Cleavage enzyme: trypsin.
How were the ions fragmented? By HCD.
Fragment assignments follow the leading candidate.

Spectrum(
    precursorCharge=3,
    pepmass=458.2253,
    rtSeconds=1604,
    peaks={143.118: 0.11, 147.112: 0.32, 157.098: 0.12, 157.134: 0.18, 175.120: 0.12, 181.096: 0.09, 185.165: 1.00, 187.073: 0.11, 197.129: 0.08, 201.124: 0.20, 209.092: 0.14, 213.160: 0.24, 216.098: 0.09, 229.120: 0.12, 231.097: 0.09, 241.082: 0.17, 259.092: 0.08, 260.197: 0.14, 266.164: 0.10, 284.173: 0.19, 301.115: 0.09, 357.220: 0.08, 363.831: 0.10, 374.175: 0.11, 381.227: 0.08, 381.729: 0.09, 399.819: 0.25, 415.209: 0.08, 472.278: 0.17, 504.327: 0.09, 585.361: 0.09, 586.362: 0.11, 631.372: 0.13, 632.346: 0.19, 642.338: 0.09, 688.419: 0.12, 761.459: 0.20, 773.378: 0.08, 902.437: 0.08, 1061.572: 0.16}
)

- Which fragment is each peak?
  y1 +K at 147.112, y2 +H at 284.173, y3 +M at 415.209, y5 +NL at 642.338, y6 +M at 773.378, b2 +LV at 213.160, a2 at 185.165

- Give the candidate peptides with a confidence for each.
  * LVEEEMNLMHK (prob. 99%)

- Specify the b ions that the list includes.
  b2.

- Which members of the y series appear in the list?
  y1, y2, y3, y5 and y6.

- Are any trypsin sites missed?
  Missed sites: 0.

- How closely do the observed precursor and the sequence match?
  Computed m/z 458.2248, giving +1.0 ppm error.